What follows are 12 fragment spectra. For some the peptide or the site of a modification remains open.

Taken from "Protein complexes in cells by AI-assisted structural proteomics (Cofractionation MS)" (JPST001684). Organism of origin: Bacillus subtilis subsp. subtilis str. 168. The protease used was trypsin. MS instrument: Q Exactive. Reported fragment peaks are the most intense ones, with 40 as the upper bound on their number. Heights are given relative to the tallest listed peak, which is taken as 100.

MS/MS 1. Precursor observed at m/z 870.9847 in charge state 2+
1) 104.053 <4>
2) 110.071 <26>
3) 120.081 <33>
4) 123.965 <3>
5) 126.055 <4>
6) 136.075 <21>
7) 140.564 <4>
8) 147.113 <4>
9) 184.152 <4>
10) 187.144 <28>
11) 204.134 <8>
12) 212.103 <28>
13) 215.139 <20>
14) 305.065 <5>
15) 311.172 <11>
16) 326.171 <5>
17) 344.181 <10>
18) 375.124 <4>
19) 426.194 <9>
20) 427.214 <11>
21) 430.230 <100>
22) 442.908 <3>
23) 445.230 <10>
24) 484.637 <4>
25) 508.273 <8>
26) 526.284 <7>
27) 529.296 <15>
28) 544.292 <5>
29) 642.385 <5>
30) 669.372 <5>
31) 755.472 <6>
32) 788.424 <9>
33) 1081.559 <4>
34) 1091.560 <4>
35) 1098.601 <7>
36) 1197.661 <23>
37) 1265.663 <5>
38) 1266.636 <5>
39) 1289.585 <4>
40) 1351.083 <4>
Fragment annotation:
y1: 147.113
a2: 187.144
y2: 204.134
b2: 215.139
b3-H2O: 326.171
b3: 344.181
b4-H2O: 427.214
y4: 430.230
b4: 445.230
b5-H2O: 526.284
y5: 529.296
b5: 544.292
y6: 642.385
y7: 755.472
b10-H2O: 1081.559
y10: 1098.601
y11: 1197.661
Best hit: TLETVVDDILLVPEGK
Probability correct: 99%
Not ruled out: none close
Modifications: none
Calculated monoisotopic mass: 1739.9557 Da
Error: -0.5 ppm

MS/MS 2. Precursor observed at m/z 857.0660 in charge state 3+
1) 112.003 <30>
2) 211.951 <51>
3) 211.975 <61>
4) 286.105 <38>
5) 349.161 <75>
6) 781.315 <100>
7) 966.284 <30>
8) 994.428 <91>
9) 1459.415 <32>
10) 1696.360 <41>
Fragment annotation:
b3-H2O: 286.105
y2: 349.161
y6: 781.315
y8: 994.428
Best hit: SESIDVQSFNGNIAINVTESDC[+71.0371]R
Probability correct: 60%
Not ruled out: another sequence or form [40%]

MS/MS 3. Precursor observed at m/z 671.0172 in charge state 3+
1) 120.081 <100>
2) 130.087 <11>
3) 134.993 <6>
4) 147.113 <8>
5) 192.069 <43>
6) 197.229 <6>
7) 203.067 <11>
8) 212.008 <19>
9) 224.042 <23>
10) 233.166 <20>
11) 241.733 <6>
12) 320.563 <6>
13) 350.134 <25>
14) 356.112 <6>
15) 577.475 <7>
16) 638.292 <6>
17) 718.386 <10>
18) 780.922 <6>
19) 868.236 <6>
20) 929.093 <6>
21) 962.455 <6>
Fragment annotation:
imm F: 120.081
y1-NH3: 130.087
y1: 147.113
b2: 203.067
b3: 350.134
y14^2: 718.386
Best hit: SDFIIFSGGLGPTKDDLTK
Probability correct: 60%
Not ruled out: another sequence or form [40%]

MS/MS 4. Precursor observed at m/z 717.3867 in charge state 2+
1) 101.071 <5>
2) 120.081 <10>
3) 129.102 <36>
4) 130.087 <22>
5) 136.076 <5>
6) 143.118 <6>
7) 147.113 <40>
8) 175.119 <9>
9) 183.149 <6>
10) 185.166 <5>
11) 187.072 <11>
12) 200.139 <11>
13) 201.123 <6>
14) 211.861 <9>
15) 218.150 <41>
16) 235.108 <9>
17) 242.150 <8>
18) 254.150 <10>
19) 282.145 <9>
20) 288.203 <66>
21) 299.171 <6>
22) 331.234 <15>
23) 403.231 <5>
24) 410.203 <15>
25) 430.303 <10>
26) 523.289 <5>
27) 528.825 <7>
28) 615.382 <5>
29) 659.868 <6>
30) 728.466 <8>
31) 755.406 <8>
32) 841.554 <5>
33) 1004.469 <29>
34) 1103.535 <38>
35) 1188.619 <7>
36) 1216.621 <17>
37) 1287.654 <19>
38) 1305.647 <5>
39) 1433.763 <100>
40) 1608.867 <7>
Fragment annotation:
imm F: 120.081
y1-H2O: 129.102
y1-NH3: 130.087
y1: 147.113
y2-H2O: 200.139
y2-NH3: 201.123
y2: 218.150
a2: 235.108
y3: 331.234
y4: 430.303
y9^2: 528.825
y11^2: 659.868
b8: 1004.469
b9: 1103.535
a10: 1188.619
b10: 1216.621
b11: 1287.654
prec: 1433.763
Best hit: DFDDRLIEVLAK
Probability correct: 99%
Not ruled out: none close
Modifications: none
Calculated monoisotopic mass: 1432.7562 Da
Error: +1.8 ppm

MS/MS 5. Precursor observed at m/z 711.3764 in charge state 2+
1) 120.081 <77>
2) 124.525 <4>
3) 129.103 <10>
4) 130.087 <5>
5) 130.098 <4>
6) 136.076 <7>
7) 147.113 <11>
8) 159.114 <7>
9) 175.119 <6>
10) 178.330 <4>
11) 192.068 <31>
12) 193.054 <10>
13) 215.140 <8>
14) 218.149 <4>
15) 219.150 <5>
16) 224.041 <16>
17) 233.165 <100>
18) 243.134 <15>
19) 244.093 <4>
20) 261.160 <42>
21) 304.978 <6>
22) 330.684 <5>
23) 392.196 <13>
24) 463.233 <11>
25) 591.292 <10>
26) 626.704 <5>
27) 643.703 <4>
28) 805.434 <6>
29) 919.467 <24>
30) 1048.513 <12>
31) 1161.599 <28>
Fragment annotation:
imm F: 120.081
y1-H2O: 129.103
y1-NH3: 130.087
y1: 147.113
int TL: 215.140
y2: 218.149
a2: 233.165
int LE: 243.134
int EN: 244.093
b2: 261.160
y3: 392.196
y4: 463.233
y5: 591.292
y8: 919.467
y9: 1048.513
y10: 1161.599
Best hit: FILENTLQAC[+71.0371]AK
Probability correct: 90%
Not ruled out: none close

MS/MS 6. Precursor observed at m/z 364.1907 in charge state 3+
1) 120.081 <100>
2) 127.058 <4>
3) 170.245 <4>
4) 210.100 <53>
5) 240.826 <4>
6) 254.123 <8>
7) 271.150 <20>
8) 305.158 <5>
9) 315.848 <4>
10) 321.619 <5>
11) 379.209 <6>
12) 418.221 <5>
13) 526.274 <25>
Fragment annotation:
imm F: 120.081
b2-NH3: 254.123
b2: 271.150
y2-NH3: 305.158
b3: 418.221
y4: 526.274
Best hit: NRFFGFRF
Probability correct: 90%
Not ruled out: none close
Modifications: none
Calculated monoisotopic mass: 1089.5508 Da
Error: -0.5 ppm

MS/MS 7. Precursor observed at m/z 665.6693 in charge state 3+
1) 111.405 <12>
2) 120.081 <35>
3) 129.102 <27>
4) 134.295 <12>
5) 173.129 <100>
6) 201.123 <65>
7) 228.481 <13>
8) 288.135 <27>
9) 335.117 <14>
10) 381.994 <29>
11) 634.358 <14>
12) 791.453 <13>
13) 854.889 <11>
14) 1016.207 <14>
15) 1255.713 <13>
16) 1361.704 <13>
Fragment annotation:
y1-H2O: 129.102
a2: 173.129
b2: 201.123
y5: 634.358
Best hit: SIVTEATETSNVEWSTLK
Probability correct: 60%
Not ruled out: another sequence or form [40%]

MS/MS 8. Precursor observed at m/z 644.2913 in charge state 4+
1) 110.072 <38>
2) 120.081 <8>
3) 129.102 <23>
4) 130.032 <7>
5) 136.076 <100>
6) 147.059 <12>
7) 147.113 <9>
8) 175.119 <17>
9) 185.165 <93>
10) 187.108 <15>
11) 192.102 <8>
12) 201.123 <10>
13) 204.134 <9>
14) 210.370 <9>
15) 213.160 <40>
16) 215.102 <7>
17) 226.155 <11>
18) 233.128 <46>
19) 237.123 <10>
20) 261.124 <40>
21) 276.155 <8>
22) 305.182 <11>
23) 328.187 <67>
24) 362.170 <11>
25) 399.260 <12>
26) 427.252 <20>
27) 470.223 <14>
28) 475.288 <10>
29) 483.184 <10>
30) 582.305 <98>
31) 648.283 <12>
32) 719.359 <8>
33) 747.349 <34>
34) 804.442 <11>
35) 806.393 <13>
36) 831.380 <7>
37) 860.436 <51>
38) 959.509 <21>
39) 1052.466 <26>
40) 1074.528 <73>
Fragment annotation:
imm H: 110.072
imm F: 120.081
imm Y: 136.076
y1: 175.119
a2: 233.128
b2: 261.124
int PYT: 362.170
int PKED: 470.223
y4: 582.305
y5: 719.359
y6: 806.393
y8: 1052.466
Best hit: YPYTPKEDPSC[+71.0371]AVDMSHPFYR
Probability correct: 90%
Not ruled out: none close

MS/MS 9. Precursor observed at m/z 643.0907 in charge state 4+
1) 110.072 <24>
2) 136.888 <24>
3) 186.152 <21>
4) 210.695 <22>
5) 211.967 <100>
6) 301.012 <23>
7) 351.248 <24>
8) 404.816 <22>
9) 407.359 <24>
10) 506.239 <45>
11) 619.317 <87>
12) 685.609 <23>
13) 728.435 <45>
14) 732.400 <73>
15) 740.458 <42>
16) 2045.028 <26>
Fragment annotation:
imm H: 110.072
b4: 506.239
b5: 619.317
b6: 732.400
Best hit: RYADIIIPEGGQNHVAIDLM(ox)VTK
Probability correct: 60%
Not ruled out: another sequence or form [40%]

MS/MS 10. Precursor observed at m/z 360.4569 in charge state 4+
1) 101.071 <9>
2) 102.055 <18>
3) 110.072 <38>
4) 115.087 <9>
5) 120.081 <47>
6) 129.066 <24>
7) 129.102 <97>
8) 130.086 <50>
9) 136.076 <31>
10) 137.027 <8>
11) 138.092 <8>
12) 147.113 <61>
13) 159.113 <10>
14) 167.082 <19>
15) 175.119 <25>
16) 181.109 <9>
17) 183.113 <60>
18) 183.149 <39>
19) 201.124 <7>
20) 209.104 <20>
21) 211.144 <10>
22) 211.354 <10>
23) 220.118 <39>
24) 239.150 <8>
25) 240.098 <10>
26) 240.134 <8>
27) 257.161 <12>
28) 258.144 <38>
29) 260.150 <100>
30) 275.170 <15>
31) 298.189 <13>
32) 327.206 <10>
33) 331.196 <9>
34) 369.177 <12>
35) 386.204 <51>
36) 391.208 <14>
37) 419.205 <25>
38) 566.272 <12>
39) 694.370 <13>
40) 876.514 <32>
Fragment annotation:
imm Q: 101.071
a1: 102.055
imm H: 110.072
imm F: 120.081
y1-H2O: 129.102
y1-NH3: 130.086
y2^2: 138.092
y1: 147.113
a2: 201.124
y2-H2O: 257.161
y2-NH3: 258.144
y2: 275.170
y3-H2O: 386.204
b4-H2O: 419.205
b5-H2O: 566.272
b6-H2O: 694.370
Best hit: EVAHFKPIIEQK
Probability correct: 60%
Not ruled out: another sequence or form [40%]

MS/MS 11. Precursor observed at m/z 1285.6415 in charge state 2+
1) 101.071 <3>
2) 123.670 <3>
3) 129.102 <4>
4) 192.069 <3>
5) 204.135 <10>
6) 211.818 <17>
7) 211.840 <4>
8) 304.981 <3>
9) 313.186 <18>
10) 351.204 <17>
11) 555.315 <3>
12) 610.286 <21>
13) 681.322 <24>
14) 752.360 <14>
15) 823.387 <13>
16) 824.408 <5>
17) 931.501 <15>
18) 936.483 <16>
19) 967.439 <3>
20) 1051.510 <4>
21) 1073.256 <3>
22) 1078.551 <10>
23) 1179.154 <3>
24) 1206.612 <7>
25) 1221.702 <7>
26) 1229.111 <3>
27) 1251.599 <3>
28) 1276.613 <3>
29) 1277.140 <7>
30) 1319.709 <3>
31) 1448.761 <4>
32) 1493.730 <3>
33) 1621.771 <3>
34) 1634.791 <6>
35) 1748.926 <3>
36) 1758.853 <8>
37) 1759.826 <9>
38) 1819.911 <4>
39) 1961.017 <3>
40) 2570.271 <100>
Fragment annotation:
imm Q: 101.071
y1-H2O: 129.102
y2: 204.135
b3: 313.186
y3: 351.204
b5: 555.315
y6: 610.286
y7: 681.322
y8: 752.360
y9: 823.387
b8-H2O: 931.501
y10: 936.483
y11: 1051.510
b9: 1078.551
b10: 1206.612
y23^2: 1229.111
y13: 1251.599
prec-H2O^2: 1276.613
prec-NH3^2: 1277.140
b11: 1319.709
b12: 1448.761
y16: 1621.771
b14: 1634.791
y17: 1758.853
b18: 1961.017
prec: 2570.271
Best hit: IAQLEEKHEQLEADIAAAGSDFGK
Probability correct: 99%
Not ruled out: none close
Modifications: none
Calculated monoisotopic mass: 2569.2660 Da
Error: +0.9 ppm

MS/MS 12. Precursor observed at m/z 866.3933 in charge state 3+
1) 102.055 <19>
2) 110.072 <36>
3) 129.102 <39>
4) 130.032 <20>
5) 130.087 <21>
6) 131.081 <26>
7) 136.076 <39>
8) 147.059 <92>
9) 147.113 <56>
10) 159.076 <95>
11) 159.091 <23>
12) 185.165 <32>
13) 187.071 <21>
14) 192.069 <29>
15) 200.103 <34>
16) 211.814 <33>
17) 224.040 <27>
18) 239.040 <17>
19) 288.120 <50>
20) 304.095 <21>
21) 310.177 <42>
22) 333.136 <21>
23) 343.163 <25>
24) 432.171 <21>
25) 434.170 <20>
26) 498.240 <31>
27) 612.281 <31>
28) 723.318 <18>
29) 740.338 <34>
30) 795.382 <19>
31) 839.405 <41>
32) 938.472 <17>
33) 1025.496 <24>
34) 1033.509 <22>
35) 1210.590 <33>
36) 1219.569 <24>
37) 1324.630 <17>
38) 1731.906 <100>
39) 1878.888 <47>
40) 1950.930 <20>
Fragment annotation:
imm E: 102.055
imm H: 110.072
y1-H2O: 129.102
y1-NH3: 130.087
a2: 131.081
imm Y: 136.076
y1: 147.113
b2: 159.076
imm W: 159.091
int GE: 187.071
b3: 288.120
int EC[+71.0371]: 304.095
y2: 310.177
int C[+71.0371]WA: 432.171
y4: 498.240
y5: 612.281
y6-NH3: 723.318
y6: 740.338
y14^2: 795.382
y7: 839.405
y8: 938.472
y9: 1025.496
y11: 1210.590
y12: 1324.630
y17: 1878.888
Best hit: TGEC[+71.0371]WAFAAHQNGQSVVQNGMYK
Probability correct: 90%
Not ruled out: none close